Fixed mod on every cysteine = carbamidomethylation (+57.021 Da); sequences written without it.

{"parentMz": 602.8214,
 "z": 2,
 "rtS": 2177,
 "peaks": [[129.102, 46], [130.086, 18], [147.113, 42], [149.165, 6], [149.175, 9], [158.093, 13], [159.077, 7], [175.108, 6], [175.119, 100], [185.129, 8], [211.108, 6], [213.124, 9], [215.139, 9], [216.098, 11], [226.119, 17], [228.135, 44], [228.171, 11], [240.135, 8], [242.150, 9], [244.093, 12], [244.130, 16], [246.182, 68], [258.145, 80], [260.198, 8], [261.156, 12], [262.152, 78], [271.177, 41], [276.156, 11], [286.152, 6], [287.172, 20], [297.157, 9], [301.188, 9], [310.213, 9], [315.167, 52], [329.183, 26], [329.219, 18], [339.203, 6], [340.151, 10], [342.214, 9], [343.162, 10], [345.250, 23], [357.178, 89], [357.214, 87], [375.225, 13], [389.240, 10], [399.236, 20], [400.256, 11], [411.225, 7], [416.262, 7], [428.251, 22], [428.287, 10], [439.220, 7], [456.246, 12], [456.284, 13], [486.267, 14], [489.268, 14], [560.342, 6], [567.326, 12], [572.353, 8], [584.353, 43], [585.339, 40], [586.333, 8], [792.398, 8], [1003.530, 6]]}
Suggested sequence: KGQVIATMDNK, 80% or EVKVMNQVEK selected as M+1, 5% or something else, 15%
Different peptides fit this precursor.
Measured neutral mass: 1203.628 Da
What each peak is (best match): 129.102 y1-H2O; 130.086 y1-NH3; 147.113 y1; 244.130 y2-NH3; 261.156 y2; 297.157 b3-NH3; 340.151 y6++; 792.398 y7

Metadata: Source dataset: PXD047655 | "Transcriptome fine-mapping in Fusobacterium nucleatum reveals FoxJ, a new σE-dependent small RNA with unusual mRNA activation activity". The sample derives from Fusobacterium nucleatum subsp. nucleatum ATCC 23726. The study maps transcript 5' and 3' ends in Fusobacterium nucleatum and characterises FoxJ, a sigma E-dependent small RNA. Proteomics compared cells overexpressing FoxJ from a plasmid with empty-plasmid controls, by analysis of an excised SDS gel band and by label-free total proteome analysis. Conditions of this sample: strain: ATCC 23726; material: cells; genome: NZ_CP028109.1. Enzyme: trypsin. MS2 spectra: HCD, acquired on Orbitrap Fusion.